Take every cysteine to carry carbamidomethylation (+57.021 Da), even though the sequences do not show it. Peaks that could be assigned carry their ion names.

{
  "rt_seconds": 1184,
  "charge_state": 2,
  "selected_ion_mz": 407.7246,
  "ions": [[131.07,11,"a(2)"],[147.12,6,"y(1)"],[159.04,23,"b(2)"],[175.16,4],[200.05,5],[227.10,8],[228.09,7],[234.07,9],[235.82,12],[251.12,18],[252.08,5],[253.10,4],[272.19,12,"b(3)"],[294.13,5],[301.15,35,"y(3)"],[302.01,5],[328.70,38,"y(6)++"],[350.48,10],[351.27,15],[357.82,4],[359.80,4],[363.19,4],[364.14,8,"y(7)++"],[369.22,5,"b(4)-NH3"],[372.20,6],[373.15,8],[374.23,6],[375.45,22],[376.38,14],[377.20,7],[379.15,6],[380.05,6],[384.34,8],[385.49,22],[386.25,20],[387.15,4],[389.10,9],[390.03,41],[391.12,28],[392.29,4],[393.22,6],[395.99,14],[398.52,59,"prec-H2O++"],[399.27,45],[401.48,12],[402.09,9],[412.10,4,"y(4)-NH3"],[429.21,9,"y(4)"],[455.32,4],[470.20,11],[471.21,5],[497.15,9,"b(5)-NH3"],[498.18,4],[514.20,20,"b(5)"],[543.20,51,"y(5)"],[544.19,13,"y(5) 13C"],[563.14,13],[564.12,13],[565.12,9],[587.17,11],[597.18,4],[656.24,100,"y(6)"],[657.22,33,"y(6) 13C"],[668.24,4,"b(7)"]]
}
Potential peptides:
1. SALNQPGK (0.99)
Elemental formula: C34H59N11O12
Theoretical neutral mass: 813.4345 Da
Precursor mass error: +0.2 ppm
Explained intensity: 47%
Cleavages seen: 6 of 7
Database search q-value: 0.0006
Protein match: Succinate dehydrogenase iron-sulfur subunit (sdhB, P07014)
Residues: 80-87
Organism: Escherichia coli
Cleavage: one end was not made by the enzyme
Order not fixed by the main ion series: P6-G7

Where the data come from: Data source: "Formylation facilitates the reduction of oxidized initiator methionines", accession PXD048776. The sample derives from Escherichia coli. Sample conditions: method: C18 nanoLC, Orbitrap Fusion Lumos, positive mode, DDA CID. Digestion protease: trypsin. Ions fragmented via CID. Fragment masses are of low resolution, good to about 0.5 m/z.